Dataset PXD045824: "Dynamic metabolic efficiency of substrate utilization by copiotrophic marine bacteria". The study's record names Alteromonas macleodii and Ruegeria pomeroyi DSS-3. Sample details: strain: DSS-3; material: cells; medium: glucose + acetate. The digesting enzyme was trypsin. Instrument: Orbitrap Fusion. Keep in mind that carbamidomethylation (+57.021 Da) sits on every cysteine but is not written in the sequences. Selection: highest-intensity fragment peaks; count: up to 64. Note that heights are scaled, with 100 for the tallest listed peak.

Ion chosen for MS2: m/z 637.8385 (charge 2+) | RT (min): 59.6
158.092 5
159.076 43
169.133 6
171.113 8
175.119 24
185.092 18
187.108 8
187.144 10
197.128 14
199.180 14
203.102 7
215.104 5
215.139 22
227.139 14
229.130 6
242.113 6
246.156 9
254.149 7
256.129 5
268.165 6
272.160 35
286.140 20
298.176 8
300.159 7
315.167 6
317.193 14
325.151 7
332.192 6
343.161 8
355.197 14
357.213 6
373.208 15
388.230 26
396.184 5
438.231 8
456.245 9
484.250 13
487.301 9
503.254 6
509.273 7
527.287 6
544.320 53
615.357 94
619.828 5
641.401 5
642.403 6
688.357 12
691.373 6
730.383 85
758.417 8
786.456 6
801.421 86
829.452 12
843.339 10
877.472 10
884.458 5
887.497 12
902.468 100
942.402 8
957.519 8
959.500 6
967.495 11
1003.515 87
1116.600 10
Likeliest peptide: SALTTADAGVAAAR
Estimated confidence: confident, 99%
Mods: none; Monoisotopic mass: 1273.6626 Da; Matched intensity: 74%; Neutral mass: 1273.662 Da; Order taken from the database: S1-A2
What each peak is:
902.468  y10+
615.357  y7+
1003.515  y11+
801.421  y9+
730.383  y8+
544.320  y6+
159.076  b2+
272.160  b3+
388.230  y4+
175.119  y1+
215.139  int. LT
185.092  int. TT-H2O
373.208  b4+
317.193  y3+
197.128  int. LT-H2O
355.197  b4-H2O+
187.144  int. LT-CO
1116.600  y12+
456.245  b5-H2O+
487.301  y5+
246.156  y2+
171.113  int. VA
343.161  int. DAGV
203.102  int. TT
254.149  b3-H2O+
229.130  y2-NH3+
527.287  b6-H2O+
158.092  y1-NH3+
884.458  y10-H2O+